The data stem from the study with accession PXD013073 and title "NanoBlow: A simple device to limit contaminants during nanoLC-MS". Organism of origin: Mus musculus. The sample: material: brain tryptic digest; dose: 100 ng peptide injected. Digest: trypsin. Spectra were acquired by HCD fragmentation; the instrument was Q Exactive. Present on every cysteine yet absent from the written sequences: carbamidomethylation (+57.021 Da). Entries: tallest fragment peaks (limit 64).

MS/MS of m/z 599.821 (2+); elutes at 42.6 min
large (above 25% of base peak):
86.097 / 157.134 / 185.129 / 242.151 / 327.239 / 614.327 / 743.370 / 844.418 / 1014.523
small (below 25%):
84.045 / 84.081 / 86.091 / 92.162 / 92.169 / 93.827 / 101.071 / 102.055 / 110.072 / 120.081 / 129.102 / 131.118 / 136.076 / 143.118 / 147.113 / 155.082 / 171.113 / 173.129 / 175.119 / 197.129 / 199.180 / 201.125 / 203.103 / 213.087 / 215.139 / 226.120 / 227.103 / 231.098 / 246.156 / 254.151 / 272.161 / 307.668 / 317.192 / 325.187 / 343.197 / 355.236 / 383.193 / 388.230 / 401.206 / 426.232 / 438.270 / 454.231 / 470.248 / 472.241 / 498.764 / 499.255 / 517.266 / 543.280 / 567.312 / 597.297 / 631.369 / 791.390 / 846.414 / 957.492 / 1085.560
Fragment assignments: y1 at 175.119 | y2 at 246.156 | y3 at 317.192 | y4 at 388.230 | y6 at 614.327 | y6++ at 307.668 | y7 at 743.370 | y8 at 844.418 | y10 at 1014.523 | y11 at 1085.560 | y11++ at 543.280 | b2 at 185.129 | b3 at 242.151 | b4 at 355.236 | y6-NH3 at 597.297 | y9-H2O++ at 470.248 | y10-H2O++ at 498.764 | b5-H2O at 438.270 | b6-H2O at 567.312 | a2 at 157.134 | a4 at 327.239 | GL-CO internal at 143.118 | GL internal at 171.113 | LT-H2O internal at 197.129 | TE-CO internal at 203.103 | TE-H2O internal at 213.087 | LT internal at 215.139 | EP internal at 227.103 | TE internal at 231.098 | GLT-H2O internal at 254.151 | GLT internal at 272.161 | AGLT internal at 343.197 | GLTE internal at 401.206 | imm. E-H2O at 84.045 | imm. L/I at 86.097 | imm. E at 102.055
Match: LAGLTEPEAAAR
Posterior probability: 0.90
Could also be: none found
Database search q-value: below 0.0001; From protein: Voltage-gated potassium channel KCNC3 (Kcnc3, Q63959); Protein positions: 116-127; Organism: Mus musculus